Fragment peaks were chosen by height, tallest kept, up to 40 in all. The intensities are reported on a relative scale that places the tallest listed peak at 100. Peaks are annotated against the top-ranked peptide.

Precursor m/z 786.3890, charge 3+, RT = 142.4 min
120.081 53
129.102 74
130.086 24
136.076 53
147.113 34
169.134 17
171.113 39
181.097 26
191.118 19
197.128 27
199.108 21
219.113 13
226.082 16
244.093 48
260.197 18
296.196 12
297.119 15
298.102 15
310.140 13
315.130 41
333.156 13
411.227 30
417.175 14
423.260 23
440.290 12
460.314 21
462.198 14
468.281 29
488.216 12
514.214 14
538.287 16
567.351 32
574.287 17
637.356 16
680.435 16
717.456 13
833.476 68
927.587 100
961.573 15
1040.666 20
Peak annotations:
ion	m/z
y1 +K	147.113
y2 +L	260.197
y3 +Y	423.260
y4 +D	538.287
y5 +V	637.356
y7 +PV	833.476
y8 +K	961.573
b2 +PT	199.108
b5 +EGE	514.214
y1-H2O	129.102
y1-NH3	130.086
b2-H2O	181.097
b3-H2O	310.140
a2	171.113
int(PV-CO)	169.134
int(PV)	197.128
int(NE-H2O)	226.082
int(NE)	244.093
int(PVV)	296.196
int(PVVDY)	574.287
F immonium	120.081
Y immonium	136.076
Likeliest peptide: PTEGEYNEEFSLKPVVDYLK
Certainty: 90%
PTMs: none; Chemical formula: C108H161N23O36; Monoisotopic mass: 2356.1475 Da; Precursor error: -1.0 ppm; Explained intensity: 60%; Bonds covered: 9 of 19; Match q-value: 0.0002; Species: Proteus mirabilis; Order taken from the database: P1-T2, E3-E5, Y6-L12, P14-V15

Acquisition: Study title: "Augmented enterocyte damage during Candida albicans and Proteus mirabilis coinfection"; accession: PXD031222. Species in the dataset: Candida albicans and Proteus mirabilis HI4320. The study asks why coinfection of enterocytes with Candida albicans and Proteus mirabilis causes more host cell damage than either microbe alone. For proteomics, P. mirabilis was grown in plain cell culture medium (KBM) or in Candida-conditioned KBM (CCM) for 5 h. Bacterial pellets (proteome) and supernatants (secretome) were analysed to compare hemolysin HpmA abundance. For digestion, trypsin was used. The instrument used was Q Exactive HF.